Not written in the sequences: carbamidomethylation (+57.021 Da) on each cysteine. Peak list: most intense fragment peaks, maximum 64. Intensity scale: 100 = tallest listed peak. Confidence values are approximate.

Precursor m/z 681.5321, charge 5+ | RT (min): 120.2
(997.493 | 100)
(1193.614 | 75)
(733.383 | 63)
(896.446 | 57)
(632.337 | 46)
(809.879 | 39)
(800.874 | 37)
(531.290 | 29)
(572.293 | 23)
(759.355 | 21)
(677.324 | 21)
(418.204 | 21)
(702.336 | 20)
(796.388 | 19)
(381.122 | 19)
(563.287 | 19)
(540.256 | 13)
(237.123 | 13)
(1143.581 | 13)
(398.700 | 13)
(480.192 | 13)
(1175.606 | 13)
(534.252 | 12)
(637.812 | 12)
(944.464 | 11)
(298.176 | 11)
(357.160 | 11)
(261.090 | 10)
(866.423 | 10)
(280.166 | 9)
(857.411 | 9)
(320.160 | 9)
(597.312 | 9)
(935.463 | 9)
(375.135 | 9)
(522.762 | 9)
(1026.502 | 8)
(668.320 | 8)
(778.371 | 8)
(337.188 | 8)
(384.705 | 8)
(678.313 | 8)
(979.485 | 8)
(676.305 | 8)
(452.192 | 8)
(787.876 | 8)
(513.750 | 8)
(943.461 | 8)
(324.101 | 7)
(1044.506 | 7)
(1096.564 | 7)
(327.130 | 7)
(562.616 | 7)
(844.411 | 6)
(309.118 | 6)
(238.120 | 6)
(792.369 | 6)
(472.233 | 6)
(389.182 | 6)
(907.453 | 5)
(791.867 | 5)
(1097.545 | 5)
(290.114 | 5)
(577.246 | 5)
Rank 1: TKHENSVFTVMENTLVGYCPVTYTTLNER
Match confidence: firm, 99%
Other candidates: nothing close
Modifications: only the fixed ones | Elemental formula: C148H231N39O49S2 | Precursor error: +0.5 ppm | Intensity explained: 85% | Bond coverage: 19 of 28 | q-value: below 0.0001 | Measured neutral mass: 3402.624 Da
Identified fragments:
* 418.204 = y_3
* 531.290 = y_4
* 632.337 = y_5
* 733.383 = y_6
* 896.446 = y_7
* 997.493 = y_8
* 1096.564 = y_9
* 1193.614 = y_10
* 597.312 = y_10^2
* 677.324 = y_11^2
* 796.388 = b_7
* 398.700 = b_7^2
* 943.461 = b_8
* 472.233 = b_8^2
* 1044.506 = b_9
* 522.762 = b_9^2
* 1143.581 = b_10
* 572.293 = b_10^2
* 637.812 = b_11^2
* 702.336 = b_12^2
* 759.355 = b_13^2
* 809.879 = b_14^2
* 540.256 = b_14^3
* 866.423 = b_15^2
* 944.464 = b_17^2
* 979.485 = y_8-H2O
* 1175.606 = y_10-H2O
* 668.320 = y_11-H2O^2
* 1026.502 = b_9-H2O
* 513.750 = b_9-H2O^2
* 563.287 = b_10-H2O^2
* 800.874 = b_14-H2O^2
* 857.411 = b_15-H2O^2
* 935.463 = b_17-H2O^2
* 261.090 = int ME
* 280.166 = int PVT-H2O
* 298.176 = int PVT
* 320.160 = int VGY
* 324.101 = int YC
* 357.160 = int CPV
* 375.135 = int MEN
* 381.122 = int GYC
* 480.192 = int VGYC

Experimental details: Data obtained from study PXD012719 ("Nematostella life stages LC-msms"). organism=Nematostella vectensis. Enzyme used for proteolysis: trypsin. The peptide ions were fragmented by HCD; the mass spectrometer was Q Exactive.